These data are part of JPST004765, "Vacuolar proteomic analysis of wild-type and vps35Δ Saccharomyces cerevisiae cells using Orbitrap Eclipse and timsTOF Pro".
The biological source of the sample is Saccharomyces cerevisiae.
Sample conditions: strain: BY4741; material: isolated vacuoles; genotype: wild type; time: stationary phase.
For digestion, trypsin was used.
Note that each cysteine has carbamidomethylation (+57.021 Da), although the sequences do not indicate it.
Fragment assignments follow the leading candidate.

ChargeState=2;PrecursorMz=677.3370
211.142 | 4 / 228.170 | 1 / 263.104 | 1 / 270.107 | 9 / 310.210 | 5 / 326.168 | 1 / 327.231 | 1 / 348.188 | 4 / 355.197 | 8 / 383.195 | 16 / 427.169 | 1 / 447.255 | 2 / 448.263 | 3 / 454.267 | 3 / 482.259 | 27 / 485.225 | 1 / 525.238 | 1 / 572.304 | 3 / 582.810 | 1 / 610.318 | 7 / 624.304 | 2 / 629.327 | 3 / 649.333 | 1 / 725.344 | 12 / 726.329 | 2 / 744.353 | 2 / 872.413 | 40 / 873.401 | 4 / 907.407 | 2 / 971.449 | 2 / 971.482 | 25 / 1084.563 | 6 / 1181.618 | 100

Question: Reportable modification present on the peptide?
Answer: No modifications to list.

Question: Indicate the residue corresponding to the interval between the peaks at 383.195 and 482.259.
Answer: The spacing comes out at 99.064. That corresponds to valine (V), residue mass 99.068.

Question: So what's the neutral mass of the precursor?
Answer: 1352.659 Da, where the mass equals 2 times (m/z − 1.00728).

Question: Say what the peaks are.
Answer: 348.188 = y3 | 447.255 = y4 | 610.318 = y5 | 725.344 = y6 | 872.413 = y7 | 971.482 = y8 | 1084.563 = y9 | 1181.618 = y10 | 270.107 = b3 | 383.195 = b4 | 482.259 = b5 | 629.327 = b6 | 744.353 = b7 | 355.197 = a4 | 454.267 = a5 | 211.142 = int. PI | 263.104 = int. FD | 310.210 = int. PIV | 326.168 = int. DPI | 572.304 = int. PIVFD

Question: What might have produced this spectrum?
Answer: GDPIVFDYVNSK - 99%

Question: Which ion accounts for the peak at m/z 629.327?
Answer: The m/z 629.327 peak is b6, meaning the first 6 residues (GDPIVF), charge 1+.